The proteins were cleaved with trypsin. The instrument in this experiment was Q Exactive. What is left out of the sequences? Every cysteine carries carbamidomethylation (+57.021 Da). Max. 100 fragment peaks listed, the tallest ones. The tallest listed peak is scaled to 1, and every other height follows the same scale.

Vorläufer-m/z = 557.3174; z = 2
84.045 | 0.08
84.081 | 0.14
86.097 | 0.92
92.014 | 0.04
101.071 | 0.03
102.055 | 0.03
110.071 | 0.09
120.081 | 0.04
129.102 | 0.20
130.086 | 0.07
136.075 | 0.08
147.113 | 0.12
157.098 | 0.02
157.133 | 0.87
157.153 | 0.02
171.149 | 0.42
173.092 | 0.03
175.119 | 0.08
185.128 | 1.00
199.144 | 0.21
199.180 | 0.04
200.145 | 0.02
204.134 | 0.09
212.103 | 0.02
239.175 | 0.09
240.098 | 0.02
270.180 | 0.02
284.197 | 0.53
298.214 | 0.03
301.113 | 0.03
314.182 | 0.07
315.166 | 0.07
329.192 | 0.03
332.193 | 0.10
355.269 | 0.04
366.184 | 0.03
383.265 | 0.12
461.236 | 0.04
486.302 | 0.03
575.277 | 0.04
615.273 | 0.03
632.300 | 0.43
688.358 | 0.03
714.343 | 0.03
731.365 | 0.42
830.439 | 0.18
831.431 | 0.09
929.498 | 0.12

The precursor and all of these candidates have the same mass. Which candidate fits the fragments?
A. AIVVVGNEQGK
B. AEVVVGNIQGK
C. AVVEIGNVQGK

Answer A: AIVVVGNEQGK.

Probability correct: 99%
Labelled peaks: 84.05 [Imm-E-H2O] | 84.08 [Imm-K-NH3] | 86.10 [Imm-L/I] | 101.07 [Imm-Q] | 102.06 [Imm-E] | 129.10 [y1-H2O] | 130.09 [y1-NH3] | 147.11 [y1] | 157.10 [internal VG] | 157.13 [a2] | 171.15 [internal VV-CO] | 185.13 [b2] | 199.14 [internal VV] | 200.15 [internal VV 13C] | 204.13 [y2] | 284.20 [b3] | 298.21 [internal VVV] | 301.11 [internal GNE] | 314.18 [y3-H2O] | 315.17 [y3-NH3] | 332.19 [y3] | 355.27 [a4] | 366.18 [y7^2+] | 383.27 [b4] | 461.24 [y4] | 575.28 [y5] | 615.27 [y6-NH3] | 632.30 [y6] | 714.34 [y7-NH3] | 731.37 [y7] | 830.44 [y8] | 929.50 [y9]